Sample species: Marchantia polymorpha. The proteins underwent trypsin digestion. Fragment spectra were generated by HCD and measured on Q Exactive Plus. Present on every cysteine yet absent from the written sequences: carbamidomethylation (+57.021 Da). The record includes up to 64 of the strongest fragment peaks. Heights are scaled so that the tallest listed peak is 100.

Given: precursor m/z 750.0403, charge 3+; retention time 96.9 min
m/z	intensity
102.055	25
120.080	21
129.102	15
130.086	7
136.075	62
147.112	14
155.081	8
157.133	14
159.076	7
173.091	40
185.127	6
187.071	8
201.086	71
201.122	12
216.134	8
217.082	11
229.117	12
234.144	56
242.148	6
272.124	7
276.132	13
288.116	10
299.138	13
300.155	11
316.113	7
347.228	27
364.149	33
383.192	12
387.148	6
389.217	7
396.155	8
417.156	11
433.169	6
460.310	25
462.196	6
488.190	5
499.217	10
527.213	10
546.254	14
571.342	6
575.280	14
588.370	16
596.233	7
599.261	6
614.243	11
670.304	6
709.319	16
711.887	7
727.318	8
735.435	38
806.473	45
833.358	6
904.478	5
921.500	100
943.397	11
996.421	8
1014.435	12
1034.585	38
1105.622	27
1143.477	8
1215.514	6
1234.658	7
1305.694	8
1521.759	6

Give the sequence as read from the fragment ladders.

The uncharged mass of the precursor at m/z 750.0403 (3+) is 2247.099 Da.

y ladder, starting at 19.018 for water plus a proton, read from the C-terminus:
y1 147.112: +128.094 = K
y2 234.144: +87.032 = S
y3 347.228: +113.084 = L/I
y4 460.310: +113.082 = L/I
y5 588.370: +128.060 = Q
y6 735.435: +147.065 = F
y7 806.473: +71.038 = A
y8 921.500: +115.027 = D
y9 1034.585: +113.085 = L/I
y10 1105.622: +71.037 = A
y11 1234.658: +129.036 = E
y12 1305.694: +71.036 = A
y14 1521.759: +216.065 = a mass that would fit D + T, or E + S
Final y -> MH+: 726.35 = a gap of unknown composition

b ladder as read from the N-terminus, with a proton (1.007) as the base:
b2 201.086: +200.079 = a mass that would fit A + E
b3 364.149: +163.063 = Y
b4 527.213: +163.064 = Y
b5 614.243: +87.030 = S
b6 727.318: +113.075 = L/I
b8 943.397: +216.079 = a mass that would fit D + T, or E + S
b9 1014.435: +71.038 = A
b10 1143.477: +129.042 = E

These steps get as far as <200.079>YYSL<216.079>AEALDAFQLLSK, leaving the gaps open. L stands for leucine or isoleucine, which have the same mass.

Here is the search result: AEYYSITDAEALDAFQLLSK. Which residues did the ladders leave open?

200.079 = AE (calculated 200.080)
216.079 = TD (calculated 216.075)
Total: 2247.095 Da calculated, 2247.099 Da from the precursor.

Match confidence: 0.99
Marked peaks:
y8: 921.500
b2: 201.086
immonium Y: 136.075
y2: 234.144
y7: 806.473
a2: 173.091
y6: 735.435
y9: 1034.585
b3: 364.149
y10: 1105.622
y3: 347.228
immonium E: 102.055
y4: 460.310
immonium F: 120.080
y5: 588.370
b6-H2O: 709.319
y1-H2O: 129.102
y1: 147.112
internal AL-CO: 157.133
internal FQ: 276.132
internal SI: 201.122
b9: 1014.435
internal LD: 229.117
b5: 614.243
internal ALD: 300.155
internal TD: 217.082
b8: 943.397
internal TDA: 288.116
b4: 527.213
a4: 499.217
b6: 727.318
internal DA: 187.071
b10: 1143.477
y12: 1305.694
b9-H2O: 996.421
y2-H2O: 216.134
internal DA-CO: 159.076
y1-NH3: 130.086
internal AEA: 272.124
y11: 1234.658
b5-H2O: 596.233
internal DAE: 316.113
internal FQL: 389.217
y14: 1521.759
internal DAFQ: 462.196
internal QL: 242.148
y5-NH3: 571.342
internal AL: 185.127
internal DAEA: 387.148
y8-NH3: 904.478